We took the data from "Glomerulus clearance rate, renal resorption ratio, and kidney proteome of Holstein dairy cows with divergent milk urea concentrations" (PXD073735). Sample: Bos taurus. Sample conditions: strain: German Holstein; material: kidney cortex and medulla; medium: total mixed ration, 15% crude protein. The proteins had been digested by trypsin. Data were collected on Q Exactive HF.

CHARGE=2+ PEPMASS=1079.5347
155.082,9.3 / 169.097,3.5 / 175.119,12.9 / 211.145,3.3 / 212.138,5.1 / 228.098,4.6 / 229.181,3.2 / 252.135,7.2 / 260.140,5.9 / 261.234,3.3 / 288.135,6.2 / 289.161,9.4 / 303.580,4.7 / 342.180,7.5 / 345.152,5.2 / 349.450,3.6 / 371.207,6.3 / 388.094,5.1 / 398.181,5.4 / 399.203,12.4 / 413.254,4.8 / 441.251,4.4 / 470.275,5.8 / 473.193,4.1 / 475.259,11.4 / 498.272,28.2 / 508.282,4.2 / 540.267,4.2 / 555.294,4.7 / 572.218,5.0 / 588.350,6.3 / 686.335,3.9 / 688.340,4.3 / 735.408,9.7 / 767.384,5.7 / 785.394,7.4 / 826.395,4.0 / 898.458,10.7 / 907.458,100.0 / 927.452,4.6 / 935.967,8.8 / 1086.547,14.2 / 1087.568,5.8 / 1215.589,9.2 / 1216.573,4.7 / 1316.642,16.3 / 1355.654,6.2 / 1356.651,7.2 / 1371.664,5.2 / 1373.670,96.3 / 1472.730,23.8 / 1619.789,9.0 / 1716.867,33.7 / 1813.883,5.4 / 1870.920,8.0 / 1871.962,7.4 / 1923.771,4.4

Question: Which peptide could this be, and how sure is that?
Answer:
1. TWGPPFVGTESTYFLSVNR: confident, 99%

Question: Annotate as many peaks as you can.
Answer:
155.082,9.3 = int. GP / 169.097,3.5 = n/a / 175.119,12.9 = y1 / 211.145,3.3 = n/a / 212.138,5.1 = n/a / 228.098,4.6 = n/a / 229.181,3.2 = n/a / 252.135,7.2 = int. GPP / 260.140,5.9 = a2 / 261.234,3.3 = n/a / 288.135,6.2 = b2 / 289.161,9.4 = y2 / 303.580,4.7 = n/a / 342.180,7.5 = int. PPF / 345.152,5.2 = b3 / 349.450,3.6 = n/a / 371.207,6.3 = y3-NH3 / 388.094,5.1 = n/a / 398.181,5.4 = n/a / 399.203,12.4 = int. GPPF / 413.254,4.8 = n/a / 441.251,4.4 = n/a / 470.275,5.8 = n/a / 473.193,4.1 = n/a / 475.259,11.4 = y4 / 498.272,28.2 = int. PPFVG / 508.282,4.2 = n/a / 540.267,4.2 = n/a / 555.294,4.7 = n/a / 572.218,5.0 = n/a / 588.350,6.3 = y5 / 686.335,3.9 = b6 / 688.340,4.3 = n/a / 735.408,9.7 = y6 / 767.384,5.7 = b7-H2O / 785.394,7.4 = b7 / 826.395,4.0 = n/a / 898.458,10.7 = y16-H2O²⁺ / 907.458,100.0 = y16²⁺ / 927.452,4.6 = y17-NH3²⁺ / 935.967,8.8 = y17²⁺ / 1086.547,14.2 = y9 / 1087.568,5.8 = n/a / 1215.589,9.2 = y10 / 1216.573,4.7 = n/a / 1316.642,16.3 = y11 / 1355.654,6.2 = y12-H2O / 1356.651,7.2 = y12-NH3 / 1371.664,5.2 = n/a / 1373.670,96.3 = y12 / 1472.730,23.8 = y13 / 1619.789,9.0 = y14 / 1716.867,33.7 = y15 / 1813.883,5.4 = y16 / 1870.920,8.0 = y17 / 1871.962,7.4 = n/a / 1923.771,4.4 = n/a